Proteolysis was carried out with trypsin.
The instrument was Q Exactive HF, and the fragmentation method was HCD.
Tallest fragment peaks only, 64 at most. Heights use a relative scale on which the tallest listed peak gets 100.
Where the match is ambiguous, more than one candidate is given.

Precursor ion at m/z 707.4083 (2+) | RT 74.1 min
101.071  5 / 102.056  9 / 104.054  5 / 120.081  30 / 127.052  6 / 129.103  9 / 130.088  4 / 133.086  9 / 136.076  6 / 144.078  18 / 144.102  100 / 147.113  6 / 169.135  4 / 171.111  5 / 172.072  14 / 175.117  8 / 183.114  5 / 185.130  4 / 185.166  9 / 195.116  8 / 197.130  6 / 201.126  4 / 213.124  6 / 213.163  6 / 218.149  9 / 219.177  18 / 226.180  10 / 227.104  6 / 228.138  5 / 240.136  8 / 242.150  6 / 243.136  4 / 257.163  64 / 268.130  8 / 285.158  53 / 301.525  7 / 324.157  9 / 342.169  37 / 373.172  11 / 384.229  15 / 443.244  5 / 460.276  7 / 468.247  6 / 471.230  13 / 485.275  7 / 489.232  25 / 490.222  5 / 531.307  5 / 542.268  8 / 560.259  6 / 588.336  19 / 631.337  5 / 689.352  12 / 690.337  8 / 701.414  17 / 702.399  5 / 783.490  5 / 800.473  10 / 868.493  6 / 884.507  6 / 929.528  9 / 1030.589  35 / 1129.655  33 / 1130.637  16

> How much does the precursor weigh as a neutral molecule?
The neutral mass is 1412.802 Da, from (m/z − 1.00728) × 2.

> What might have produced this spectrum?
- (cam)-NLVTEVLGALEAK: 85%

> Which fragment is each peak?
102.056 (immonium E); 129.103 (y1-18); 130.088 (y1-17); 144.078 (a1); 147.113 (y1); 171.111 (int LG); 172.072 (b1); 185.130 (int AL); 201.126 (y2-17); 218.149 (y2); 242.150 (int LGA); 243.136 (int LE); 257.163 (a2); 268.130 (b2-17); 285.158 (b2); 384.229 (b3); 443.244 (y4-17); 460.276 (y4); 468.247 (b4-17); 485.275 (b4); 531.307 (y5); 588.336 (y6); 701.414 (y7); 800.473 (y8); 929.528 (y9); 1030.589 (y10); 1129.655 (y11)

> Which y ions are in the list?
y1, y2, y4, y5, y6, y7, y8, y9, y10 and y11.

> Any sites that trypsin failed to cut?
Count: 0.